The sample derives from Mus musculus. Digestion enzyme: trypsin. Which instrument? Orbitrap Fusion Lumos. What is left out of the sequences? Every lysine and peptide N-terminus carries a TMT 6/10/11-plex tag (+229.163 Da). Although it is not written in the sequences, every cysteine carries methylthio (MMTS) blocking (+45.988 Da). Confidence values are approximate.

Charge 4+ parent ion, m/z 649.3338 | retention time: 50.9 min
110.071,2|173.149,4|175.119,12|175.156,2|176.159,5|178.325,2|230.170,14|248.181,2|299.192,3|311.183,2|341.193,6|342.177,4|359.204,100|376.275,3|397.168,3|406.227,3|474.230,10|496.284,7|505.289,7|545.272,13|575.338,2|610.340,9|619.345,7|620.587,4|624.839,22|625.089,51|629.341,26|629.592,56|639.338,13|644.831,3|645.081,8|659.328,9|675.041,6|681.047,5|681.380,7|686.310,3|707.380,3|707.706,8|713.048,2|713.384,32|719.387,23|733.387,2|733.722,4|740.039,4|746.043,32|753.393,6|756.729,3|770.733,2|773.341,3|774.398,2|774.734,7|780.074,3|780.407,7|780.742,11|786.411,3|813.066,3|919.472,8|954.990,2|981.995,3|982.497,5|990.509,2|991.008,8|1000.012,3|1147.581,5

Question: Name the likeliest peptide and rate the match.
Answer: S[Phospho]GKYDLDFKSPDDPSR
Assignment confidence: confident

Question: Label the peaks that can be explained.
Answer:
mz,ion
175.119,y1
230.170,intact tag
341.193,y3-18
342.177,y3-17
359.204,y3
397.168,b1
406.227,b3^2
474.230,y4
496.284,b5-98^2
545.272,b5^2
610.340,b7-98^2
624.839,prec-98^4
625.089,prec-98^4 13C
639.338,y9^2
644.831,prec-18^4
645.081,prec-17^4
659.328,b7^2
686.310,y6
707.706,b12^3
733.387,y15^3
733.722,y15^3 13C
746.043,b13^3
753.393,y11^2
773.341,y7